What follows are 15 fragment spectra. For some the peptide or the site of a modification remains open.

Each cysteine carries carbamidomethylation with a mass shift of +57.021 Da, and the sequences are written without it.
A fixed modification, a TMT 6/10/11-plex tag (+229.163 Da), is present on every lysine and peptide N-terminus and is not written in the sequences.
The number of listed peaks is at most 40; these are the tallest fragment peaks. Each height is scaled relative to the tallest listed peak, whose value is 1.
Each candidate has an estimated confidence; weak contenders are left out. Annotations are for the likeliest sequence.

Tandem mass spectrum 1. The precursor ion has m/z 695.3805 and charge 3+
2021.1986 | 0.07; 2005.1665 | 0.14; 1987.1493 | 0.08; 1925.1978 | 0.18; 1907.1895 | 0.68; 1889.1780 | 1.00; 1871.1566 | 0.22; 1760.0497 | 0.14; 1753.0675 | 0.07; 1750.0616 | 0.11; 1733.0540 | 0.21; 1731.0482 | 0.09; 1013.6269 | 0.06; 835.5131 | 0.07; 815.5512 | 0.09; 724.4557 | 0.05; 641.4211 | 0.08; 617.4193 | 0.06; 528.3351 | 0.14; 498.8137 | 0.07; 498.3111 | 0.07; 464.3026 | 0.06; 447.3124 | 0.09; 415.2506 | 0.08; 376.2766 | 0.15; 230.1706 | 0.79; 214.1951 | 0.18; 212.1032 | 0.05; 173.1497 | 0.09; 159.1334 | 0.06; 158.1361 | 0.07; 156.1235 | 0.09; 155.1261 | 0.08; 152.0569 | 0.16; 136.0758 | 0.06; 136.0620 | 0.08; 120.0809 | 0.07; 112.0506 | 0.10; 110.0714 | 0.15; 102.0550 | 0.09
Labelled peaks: 376.2766 (y(1)+), 447.3124 (y(2)+), 617.4193 (y(4)+), 1013.6269 (b(5)-H3PO4+), 136.0758 (imm Y), 230.1706 (tag ion)
Peptide call: NKRSS[Phospho]LY[Phospho]GIAK
P(correct): 50%
Runners-up: NKRS[Phospho]SLY[Phospho]GIAK (prob. 35%)
Observed mass: 2083.120 Da

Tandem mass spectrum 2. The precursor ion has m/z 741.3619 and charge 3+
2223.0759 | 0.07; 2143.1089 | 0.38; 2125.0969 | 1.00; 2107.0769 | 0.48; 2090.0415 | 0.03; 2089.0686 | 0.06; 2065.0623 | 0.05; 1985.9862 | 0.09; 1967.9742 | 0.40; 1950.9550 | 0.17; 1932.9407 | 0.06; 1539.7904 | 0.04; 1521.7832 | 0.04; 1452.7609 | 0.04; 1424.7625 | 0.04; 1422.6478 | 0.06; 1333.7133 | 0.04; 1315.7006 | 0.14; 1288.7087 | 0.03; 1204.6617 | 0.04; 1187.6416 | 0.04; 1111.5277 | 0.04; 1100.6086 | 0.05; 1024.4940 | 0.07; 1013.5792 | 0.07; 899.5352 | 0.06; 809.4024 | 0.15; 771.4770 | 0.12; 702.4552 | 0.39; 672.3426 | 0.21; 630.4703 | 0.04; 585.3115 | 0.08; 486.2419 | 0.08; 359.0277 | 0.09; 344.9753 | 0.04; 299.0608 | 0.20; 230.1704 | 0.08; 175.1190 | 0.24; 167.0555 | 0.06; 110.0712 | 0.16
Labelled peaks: 175.1190 (y(1)+), 486.2419 (y(4)+), 585.3115 (y(5)+), 672.3426 (y(6)+), 809.4024 (y(7)+), 1024.4940 (y(9)+), 1111.5277 (y(10)+), 702.4552 (b(2)+), 1422.6478 (y(13)-H3PO4+), 771.4770 (b(3)-H3PO4+), 899.5352 (b(4)-H3PO4+), 1013.5792 (b(5)-H3PO4+), 1100.6086 (b(6)-H3PO4+), 1187.6416 (b(7)-H3PO4+), 1315.7006 (b(8)-H3PO4+), 1452.7609 (b(9)-H3PO4+), 1539.7904 (b(10)-H3PO4+), 110.0712 (imm H), 230.1704 (tag ion)
Peptide call: KDS[Phospho]QNSSQHSVSSHR
P(correct): 99%
Observed mass: 2221.064 Da

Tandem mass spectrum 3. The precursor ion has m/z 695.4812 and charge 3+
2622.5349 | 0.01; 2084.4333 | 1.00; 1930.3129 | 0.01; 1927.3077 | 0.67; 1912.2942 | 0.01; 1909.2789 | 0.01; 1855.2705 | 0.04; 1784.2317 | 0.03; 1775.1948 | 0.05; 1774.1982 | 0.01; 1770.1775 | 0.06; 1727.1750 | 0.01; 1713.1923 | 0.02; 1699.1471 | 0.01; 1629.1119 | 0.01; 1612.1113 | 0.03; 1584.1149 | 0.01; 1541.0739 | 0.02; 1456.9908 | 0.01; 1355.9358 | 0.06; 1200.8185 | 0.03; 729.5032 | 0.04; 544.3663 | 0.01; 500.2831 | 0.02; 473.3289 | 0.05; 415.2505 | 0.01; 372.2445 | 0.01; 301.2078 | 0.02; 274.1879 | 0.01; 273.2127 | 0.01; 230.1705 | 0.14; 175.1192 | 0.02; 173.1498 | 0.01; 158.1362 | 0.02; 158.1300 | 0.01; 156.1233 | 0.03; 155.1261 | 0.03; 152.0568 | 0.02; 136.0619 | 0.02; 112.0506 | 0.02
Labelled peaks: 473.3289 (y(2)+), 544.3663 (y(3)+), 1355.9358 (y(6)+), 1713.1923 (y(7)+), 1784.2317 (y(8)+), 301.2078 (b(1)+), 372.2445 (b(2)+), 729.5032 (b(3)+), 1541.0739 (b(6)+), 1612.1113 (b(7)+), 273.2127 (a(1)+), 1584.1149 (a(7)+), 2084.4333 (precursor+), 230.1705 (tag ion)
Peptide call: AAKPKKAPK
P(correct): 90%
Observed mass: 2083.422 Da

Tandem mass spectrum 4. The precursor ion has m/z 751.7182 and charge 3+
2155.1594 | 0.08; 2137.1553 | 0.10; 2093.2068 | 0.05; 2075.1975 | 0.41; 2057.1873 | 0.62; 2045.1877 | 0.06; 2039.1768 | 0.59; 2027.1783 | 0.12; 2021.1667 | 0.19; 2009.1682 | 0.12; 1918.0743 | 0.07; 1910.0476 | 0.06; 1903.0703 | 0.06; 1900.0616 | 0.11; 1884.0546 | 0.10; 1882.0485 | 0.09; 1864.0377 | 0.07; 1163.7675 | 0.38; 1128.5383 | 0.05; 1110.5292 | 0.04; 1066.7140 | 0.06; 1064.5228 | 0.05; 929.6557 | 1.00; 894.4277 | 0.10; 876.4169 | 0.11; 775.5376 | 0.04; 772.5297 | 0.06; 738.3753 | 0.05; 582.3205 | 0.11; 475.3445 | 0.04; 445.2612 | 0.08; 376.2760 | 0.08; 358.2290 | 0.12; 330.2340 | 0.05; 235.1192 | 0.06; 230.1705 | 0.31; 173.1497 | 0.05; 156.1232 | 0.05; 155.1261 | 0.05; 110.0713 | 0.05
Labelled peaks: 376.2760 (y(1)+), 475.3445 (y(2)+), 929.6557 (y(4)+), 1066.7140 (y(5)+), 1163.7675 (y(6)+), 358.2290 (b(1)+), 445.2612 (b(2)+), 582.3205 (b(3)+), 738.3753 (b(5)-H3PO4+), 330.2340 (a(1)+), 110.0713 (imm H), 230.1705 (tag ion)
Peptide call: QSHS[Phospho]SSS[Phospho]PHPKVK
P(correct): 50%
Runners-up: QSHSS[Phospho]SS[Phospho]PHPKVK (prob. 25%); QSHSSS[Phospho]S[Phospho]PHPKVK (prob. 10%); QSHS[Phospho]SS[Phospho]SPHPKVK (prob. 5%)
Observed mass: 2252.133 Da

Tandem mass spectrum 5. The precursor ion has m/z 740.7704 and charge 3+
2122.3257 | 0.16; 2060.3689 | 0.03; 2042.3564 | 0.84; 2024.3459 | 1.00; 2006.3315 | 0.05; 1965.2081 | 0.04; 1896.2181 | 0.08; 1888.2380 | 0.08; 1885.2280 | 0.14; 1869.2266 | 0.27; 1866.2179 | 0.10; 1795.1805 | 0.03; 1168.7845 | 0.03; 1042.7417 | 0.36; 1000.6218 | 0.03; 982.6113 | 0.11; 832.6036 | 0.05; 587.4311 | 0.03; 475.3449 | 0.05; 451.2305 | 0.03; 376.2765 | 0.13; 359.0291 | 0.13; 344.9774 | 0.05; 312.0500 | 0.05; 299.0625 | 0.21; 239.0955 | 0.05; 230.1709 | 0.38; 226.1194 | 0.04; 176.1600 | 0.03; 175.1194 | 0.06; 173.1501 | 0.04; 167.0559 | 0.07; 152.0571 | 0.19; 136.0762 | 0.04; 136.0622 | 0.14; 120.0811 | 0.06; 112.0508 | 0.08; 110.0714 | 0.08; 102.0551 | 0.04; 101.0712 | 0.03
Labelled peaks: 376.2765 (y(1)+), 475.3449 (y(2)+), 832.6036 (y(3)+), 1042.7417 (y(5)+), 587.4311 (b(1)+), 1168.7845 (y(7)-H3PO4+), 230.1709 (tag ion)
Peptide call: KS[Phospho]LSGS[Phospho]PLKVK
P(correct): 45%
Runners-up: KSLS[Phospho]GS[Phospho]PLKVK (prob. 35%); KS[Phospho]LS[Phospho]GSPLKVK (prob. 5%)
Observed mass: 2219.289 Da

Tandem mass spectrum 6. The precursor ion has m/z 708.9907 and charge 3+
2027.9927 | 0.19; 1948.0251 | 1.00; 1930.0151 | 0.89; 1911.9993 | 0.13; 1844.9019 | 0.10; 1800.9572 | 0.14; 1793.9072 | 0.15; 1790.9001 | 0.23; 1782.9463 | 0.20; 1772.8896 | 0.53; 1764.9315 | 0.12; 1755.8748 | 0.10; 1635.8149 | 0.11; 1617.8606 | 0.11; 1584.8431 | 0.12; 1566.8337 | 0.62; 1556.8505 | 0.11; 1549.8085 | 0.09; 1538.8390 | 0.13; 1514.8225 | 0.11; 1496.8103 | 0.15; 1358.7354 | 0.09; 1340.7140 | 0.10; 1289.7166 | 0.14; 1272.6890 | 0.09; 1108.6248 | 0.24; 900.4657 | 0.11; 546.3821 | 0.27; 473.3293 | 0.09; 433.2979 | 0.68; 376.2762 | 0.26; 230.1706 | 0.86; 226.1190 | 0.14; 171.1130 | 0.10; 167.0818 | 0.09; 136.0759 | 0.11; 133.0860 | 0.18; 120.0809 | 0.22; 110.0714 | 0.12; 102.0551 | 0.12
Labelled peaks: 1108.6248 (b(6)+), 1358.7354 (b(8)+), 1514.8225 (b(9)+), 1340.7140 (b(8)-H2O+), 1496.8103 (b(9)-H2O+), 102.0551 (imm E), 120.0809 (imm F), 136.0759 (imm Y), 230.1706 (tag ion)
Peptide call: MKGFGEYSRS[Phospho]PT[Phospho]F
P(correct): 35%
Runners-up: MKGFGEYS[Phospho]RS[Phospho]PTF (prob. 35%); MKGFGEYS[Phospho]RSPT[Phospho]F (prob. 5%); MKGFGEY[Phospho]SRS[Phospho]PTF (prob. 5%)
Observed mass: 2123.950 Da

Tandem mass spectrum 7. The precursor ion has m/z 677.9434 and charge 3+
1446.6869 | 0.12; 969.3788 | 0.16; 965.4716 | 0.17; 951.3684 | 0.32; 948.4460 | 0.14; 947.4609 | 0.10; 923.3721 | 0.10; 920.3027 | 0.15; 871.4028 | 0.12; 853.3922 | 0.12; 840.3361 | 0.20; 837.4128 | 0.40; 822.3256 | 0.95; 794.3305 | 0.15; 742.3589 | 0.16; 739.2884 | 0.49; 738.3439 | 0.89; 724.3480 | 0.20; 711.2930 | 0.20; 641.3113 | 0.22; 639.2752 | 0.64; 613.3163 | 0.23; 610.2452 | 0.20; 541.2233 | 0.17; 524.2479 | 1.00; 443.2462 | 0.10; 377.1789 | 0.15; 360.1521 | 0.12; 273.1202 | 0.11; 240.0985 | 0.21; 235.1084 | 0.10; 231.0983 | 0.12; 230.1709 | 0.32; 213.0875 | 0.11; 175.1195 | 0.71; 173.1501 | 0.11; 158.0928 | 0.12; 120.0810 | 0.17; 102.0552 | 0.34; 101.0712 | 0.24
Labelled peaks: 175.1195 (y(1)+), 377.1789 (y(3)+), 524.2479 (y(4)+), 639.2752 (y(5)+), 738.3439 (y(6)+), 837.4128 (y(7)+), 965.4716 (y(8)+), 541.2233 (b(3)+), 158.0928 (y(1)-NH3+), 273.1202 (y(2)-NH3+), 360.1521 (y(3)-NH3+), 947.4609 (y(8)-H2O+), 948.4460 (y(8)-NH3+), 443.2462 (b(3)-H3PO4+), 610.2452 (b(4)-H3PO4+), 739.2884 (b(5)-H3PO4+), 840.3361 (b(6)-H3PO4+), 920.3027 (b(6)-H2O+), 969.3788 (b(7)-H3PO4+), 213.0875 (internal-ET-H2O), 231.0983 (internal-ET), 235.1084 (internal-FS), 101.0712 (imm Q), 102.0552 (imm E), 120.0810 (imm F), 230.1709 (tag ion)
Peptide call: SS[Phospho]GS[Phospho]ETEQVVDFSDR
P(correct): 55%
Runners-up: S[Phospho]SGS[Phospho]ETEQVVDFSDR (prob. 40%)
Observed mass: 2030.808 Da

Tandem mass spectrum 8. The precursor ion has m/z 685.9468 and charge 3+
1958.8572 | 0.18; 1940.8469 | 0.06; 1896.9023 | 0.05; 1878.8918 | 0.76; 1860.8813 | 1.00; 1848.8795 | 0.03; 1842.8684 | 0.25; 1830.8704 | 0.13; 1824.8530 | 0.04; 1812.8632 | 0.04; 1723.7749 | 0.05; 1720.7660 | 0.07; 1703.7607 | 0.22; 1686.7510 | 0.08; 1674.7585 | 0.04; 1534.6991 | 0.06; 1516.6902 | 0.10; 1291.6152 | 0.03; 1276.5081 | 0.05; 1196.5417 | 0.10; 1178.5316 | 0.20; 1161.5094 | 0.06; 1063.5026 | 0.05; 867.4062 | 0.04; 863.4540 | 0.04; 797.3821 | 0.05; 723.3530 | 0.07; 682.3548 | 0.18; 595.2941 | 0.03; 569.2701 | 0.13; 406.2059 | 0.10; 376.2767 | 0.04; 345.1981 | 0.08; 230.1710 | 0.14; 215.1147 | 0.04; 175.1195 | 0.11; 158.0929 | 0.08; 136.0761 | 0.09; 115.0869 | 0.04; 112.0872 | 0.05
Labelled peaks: 175.1195 (y(1)+), 406.2059 (y(4)+), 569.2701 (y(5)+), 682.3548 (y(6)+), 797.3821 (y(7)+), 345.1981 (b(1)+), 595.2941 (b(3)+), 158.0929 (y(1)-NH3+), 215.1147 (y(2)-NH3+), 1276.5081 (b(9)-H3PO4+), 112.0872 (imm R-NH3), 136.0761 (imm Y), 230.1710 (tag ion)
Peptide call: DSYS[Phospho]SSRS[Phospho]DLYSSGR
P(correct): 20%
Runners-up: DSYS[Phospho]S[Phospho]SRSDLYSSGR (prob. 15%); DSYSS[Phospho]SRS[Phospho]DLYSSGR (prob. 15%); DSYS[Phospho]SS[Phospho]RSDLYSSGR (prob. 15%)
Observed mass: 2054.819 Da

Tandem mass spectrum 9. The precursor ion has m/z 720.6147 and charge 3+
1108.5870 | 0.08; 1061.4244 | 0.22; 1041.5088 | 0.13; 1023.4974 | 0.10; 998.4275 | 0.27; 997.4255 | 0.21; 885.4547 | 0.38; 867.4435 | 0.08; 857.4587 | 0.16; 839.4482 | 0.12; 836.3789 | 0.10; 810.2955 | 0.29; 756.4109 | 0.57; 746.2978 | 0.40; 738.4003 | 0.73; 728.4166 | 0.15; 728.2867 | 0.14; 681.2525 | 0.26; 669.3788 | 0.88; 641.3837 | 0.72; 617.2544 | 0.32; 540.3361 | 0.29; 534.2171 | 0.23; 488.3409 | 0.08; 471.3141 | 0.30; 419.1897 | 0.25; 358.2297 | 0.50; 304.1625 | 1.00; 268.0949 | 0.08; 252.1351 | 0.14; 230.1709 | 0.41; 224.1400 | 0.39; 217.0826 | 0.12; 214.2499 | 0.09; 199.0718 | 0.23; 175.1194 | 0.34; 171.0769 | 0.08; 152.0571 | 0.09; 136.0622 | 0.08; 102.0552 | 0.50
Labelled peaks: 175.1194 (y(1)+), 304.1625 (y(2)+), 419.1897 (y(3)+), 534.2171 (y(4)+), 681.2525 (y(5)+), 810.2955 (y(6)+), 358.2297 (b(1)+), 471.3141 (b(2)+), 617.2544 (y(5)-CH4SO+), 746.2978 (y(6)-CH4SO+), 540.3361 (b(3)-H3PO4+), 669.3788 (b(4)-H3PO4+), 756.4109 (b(5)-H3PO4+), 836.3789 (b(5)-H2O+), 885.4547 (b(6)-H3PO4+), 199.0718 (internal-ES-H2O), 217.0826 (internal-ES), 102.0552 (imm E), 230.1709 (tag ion)
Peptide call: QLS[Phospho]ESESS[Phospho]LEM[Oxidation]DDER
P(correct): 50%
Runners-up: QLS[Phospho]ESES[Phospho]SLEM[Oxidation]DDER (prob. 45%)
Observed mass: 2158.822 Da

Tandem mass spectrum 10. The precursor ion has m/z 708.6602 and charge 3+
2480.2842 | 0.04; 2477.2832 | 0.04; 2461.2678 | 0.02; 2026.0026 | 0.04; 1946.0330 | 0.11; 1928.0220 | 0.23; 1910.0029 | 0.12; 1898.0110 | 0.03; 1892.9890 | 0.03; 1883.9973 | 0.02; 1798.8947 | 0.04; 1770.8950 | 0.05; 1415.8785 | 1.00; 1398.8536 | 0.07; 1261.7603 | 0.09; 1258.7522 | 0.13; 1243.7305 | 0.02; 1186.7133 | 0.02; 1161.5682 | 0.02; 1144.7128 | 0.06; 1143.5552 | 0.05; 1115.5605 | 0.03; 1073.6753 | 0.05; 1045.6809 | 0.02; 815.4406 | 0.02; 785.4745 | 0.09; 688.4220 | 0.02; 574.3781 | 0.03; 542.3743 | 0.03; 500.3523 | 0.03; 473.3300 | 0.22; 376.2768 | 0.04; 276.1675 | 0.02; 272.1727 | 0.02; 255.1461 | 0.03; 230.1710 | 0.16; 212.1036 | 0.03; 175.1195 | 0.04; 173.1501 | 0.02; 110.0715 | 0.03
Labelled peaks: 376.2768 (y(1)+), 473.3300 (y(2)+), 574.3781 (y(3)+), 688.4220 (y(4)+), 785.4745 (y(5)+), 542.3743 (b(2)+), 230.1710 (tag ion)
Peptide call: RRSSCS[Phospho]S[Phospho]EPNTPK
P(correct): 30%
Runners-up: RRS[Phospho]SCS[Phospho]SEPNTPK (prob. 10%); RRSS[Phospho]CS[Phospho]SEPNTPK (prob. 10%); RRSS[Phospho]CSS[Phospho]EPNTPK (prob. 10%)
Observed mass: 2122.959 Da

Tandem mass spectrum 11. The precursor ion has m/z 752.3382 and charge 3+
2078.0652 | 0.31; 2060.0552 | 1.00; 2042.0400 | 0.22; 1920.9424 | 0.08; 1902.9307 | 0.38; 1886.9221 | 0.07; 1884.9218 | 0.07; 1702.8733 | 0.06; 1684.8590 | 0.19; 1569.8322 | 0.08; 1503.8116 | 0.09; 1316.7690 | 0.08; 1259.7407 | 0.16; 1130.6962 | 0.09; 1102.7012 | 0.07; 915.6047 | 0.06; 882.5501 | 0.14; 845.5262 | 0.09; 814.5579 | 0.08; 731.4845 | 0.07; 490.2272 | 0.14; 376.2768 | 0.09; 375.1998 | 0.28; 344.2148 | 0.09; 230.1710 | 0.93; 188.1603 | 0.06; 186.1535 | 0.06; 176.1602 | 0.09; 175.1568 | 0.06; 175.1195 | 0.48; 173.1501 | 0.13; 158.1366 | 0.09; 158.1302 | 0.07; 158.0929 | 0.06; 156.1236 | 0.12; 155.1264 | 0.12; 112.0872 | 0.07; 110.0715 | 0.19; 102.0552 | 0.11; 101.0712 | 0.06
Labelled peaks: 175.1195 (y(1)+), 375.1998 (y(3)+), 490.2272 (y(4)+), 344.2148 (b(1)+), 814.5579 (b(3)+), 915.6047 (b(4)+), 1130.6962 (b(6)+), 1259.7407 (b(7)+), 1316.7690 (b(8)+), 158.0929 (y(1)-NH3+), 1102.7012 (a(6)+), 101.0712 (imm Q), 102.0552 (imm E), 112.0872 (imm R-NH3), 230.1710 (tag ion)
Peptide call: NLKTSQEGS[Phospho]S[Phospho]DDAER
P(correct): 99%
Observed mass: 2253.993 Da

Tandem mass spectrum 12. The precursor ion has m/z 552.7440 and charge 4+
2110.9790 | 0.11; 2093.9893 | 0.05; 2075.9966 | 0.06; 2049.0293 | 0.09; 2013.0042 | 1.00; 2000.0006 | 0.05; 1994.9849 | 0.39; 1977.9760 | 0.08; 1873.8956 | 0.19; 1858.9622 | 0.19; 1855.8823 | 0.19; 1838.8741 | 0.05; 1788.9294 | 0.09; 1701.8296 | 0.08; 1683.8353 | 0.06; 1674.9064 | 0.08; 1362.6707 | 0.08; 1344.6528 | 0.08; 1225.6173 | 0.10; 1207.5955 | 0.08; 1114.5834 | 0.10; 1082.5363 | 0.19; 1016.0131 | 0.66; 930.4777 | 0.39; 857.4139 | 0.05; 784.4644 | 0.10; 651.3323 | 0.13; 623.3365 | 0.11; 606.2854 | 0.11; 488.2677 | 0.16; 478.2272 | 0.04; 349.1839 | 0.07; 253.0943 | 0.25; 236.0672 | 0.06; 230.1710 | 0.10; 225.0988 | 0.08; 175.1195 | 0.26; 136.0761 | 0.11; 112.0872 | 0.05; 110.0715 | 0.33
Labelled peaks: 175.1195 (y(1)+), 349.1839 (y(3)+), 478.2272 (y(4)+), 606.2854 (y(5)+), 930.4777 (y(8)+), 488.2677 (b(4)+), 651.3323 (b(5)+), 857.4139 (b(7)-H3PO4+), 623.3365 (a(5)+), 110.0715 (imm H), 112.0872 (imm R-NH3), 136.0761 (imm Y), 230.1710 (tag ion)
Peptide call: GGSGYHS[Phospho]RS[Phospho]PARQESSR
P(correct): 99%
Observed mass: 2206.947 Da

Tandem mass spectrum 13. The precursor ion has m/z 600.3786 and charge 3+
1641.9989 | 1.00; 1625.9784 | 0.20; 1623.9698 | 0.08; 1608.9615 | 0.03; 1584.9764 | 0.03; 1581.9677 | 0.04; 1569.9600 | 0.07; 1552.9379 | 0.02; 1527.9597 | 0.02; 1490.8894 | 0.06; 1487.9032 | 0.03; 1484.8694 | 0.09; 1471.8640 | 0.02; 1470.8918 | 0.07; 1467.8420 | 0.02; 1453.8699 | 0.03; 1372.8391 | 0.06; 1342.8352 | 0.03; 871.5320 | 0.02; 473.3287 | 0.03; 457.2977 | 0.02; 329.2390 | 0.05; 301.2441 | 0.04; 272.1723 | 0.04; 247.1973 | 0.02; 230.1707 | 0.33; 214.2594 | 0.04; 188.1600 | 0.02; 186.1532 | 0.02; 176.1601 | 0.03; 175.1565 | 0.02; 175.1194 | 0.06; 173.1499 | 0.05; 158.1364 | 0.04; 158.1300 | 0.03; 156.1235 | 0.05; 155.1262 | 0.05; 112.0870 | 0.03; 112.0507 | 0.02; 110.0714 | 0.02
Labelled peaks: 175.1194 (y(1)+), 272.1723 (y(2)+), 871.5320 (y(6)+), 1342.8352 (y(8)+), 1470.8918 (y(9)+), 329.2390 (b(1)+), 457.2977 (b(2)+), 1527.9597 (b(8)+), 1453.8699 (y(9)-NH3+), 301.2441 (a(1)+), 112.0870 (imm R-NH3), 230.1707 (tag ion)
Peptide call: VQNKGQGKPR
P(correct): 90%
Observed mass: 1798.114 Da

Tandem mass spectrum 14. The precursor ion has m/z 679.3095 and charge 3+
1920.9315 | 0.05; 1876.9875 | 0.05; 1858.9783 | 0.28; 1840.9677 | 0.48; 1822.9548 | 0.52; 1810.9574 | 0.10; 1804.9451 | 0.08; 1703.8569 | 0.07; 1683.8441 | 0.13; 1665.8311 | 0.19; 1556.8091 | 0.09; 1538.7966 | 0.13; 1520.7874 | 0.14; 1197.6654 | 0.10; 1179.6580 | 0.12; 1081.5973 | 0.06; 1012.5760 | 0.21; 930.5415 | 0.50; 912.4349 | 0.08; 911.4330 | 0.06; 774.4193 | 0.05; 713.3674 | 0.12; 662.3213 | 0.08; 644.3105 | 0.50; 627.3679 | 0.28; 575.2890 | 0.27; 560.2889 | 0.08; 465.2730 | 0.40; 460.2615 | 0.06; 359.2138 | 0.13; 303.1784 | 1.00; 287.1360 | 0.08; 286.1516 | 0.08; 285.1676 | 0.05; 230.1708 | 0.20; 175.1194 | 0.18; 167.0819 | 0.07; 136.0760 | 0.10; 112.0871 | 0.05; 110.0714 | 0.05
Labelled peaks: 175.1194 (y(1)+), 303.1784 (y(2)+), 465.2730 (y(6)++), 359.2138 (b(1)+), 460.2615 (b(2)+), 575.2890 (b(3)+), 662.3213 (b(4)+), 285.1676 (y(2)-H2O+), 286.1516 (y(2)-NH3+), 1012.5760 (y(7)-H3PO4+), 644.3105 (b(4)-H2O+), 627.3679 (internal-PGKD), 112.0871 (imm R-NH3), 230.1708 (tag ion)
Peptide call: ETDSPS[Phospho]T[Phospho]PGKDQR
P(correct): 65%
Runners-up: ETDS[Phospho]PST[Phospho]PGKDQR (prob. 30%)
Observed mass: 2034.907 Da

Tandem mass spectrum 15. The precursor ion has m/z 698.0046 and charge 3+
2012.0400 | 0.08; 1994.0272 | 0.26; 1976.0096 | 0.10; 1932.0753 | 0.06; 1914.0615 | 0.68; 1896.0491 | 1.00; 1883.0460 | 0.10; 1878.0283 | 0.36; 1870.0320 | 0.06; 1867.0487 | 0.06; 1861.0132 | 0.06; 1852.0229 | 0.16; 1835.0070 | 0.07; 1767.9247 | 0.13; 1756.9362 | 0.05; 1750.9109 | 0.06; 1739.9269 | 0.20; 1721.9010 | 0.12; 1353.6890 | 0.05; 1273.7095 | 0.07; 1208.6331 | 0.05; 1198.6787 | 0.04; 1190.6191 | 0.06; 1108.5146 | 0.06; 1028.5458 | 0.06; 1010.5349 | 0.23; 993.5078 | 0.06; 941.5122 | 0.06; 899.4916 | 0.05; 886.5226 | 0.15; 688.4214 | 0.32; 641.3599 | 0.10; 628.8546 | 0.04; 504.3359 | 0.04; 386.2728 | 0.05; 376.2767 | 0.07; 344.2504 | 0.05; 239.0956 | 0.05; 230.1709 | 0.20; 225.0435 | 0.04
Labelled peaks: 376.2767 (y(1)+), 504.3359 (y(2)+), 688.4214 (y(4)+), 886.5226 (y(6)+), 1353.6890 (y(10)+), 386.2728 (b(1)+), 1198.6787 (y(9)-H3PO4+), 641.3599 (b(4)-H3PO4+), 941.5122 (b(7)-H3PO4+), 1108.5146 (b(8)-H3PO4+), 230.1709 (tag ion)
Peptide call: RAS[Phospho]DGSRS[Phospho]PTPSQK
P(correct): 75%
Runners-up: RASDGS[Phospho]RS[Phospho]PTPSQK (prob. 15%)
Observed mass: 2090.992 Da

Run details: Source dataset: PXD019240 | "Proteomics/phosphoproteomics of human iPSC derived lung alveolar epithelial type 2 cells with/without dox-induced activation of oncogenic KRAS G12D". Sample origin: Homo sapiens. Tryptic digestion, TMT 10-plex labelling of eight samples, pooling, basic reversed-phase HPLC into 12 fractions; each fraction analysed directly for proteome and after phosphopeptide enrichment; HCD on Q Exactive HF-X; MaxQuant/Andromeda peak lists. Proteins were cut into peptides with trypsin. Tandem mass spectra were obtained on Q Exactive HF-X. Multiply charged fragments may be listed at their singly charged m/z, since the data were charge-deconvoluted.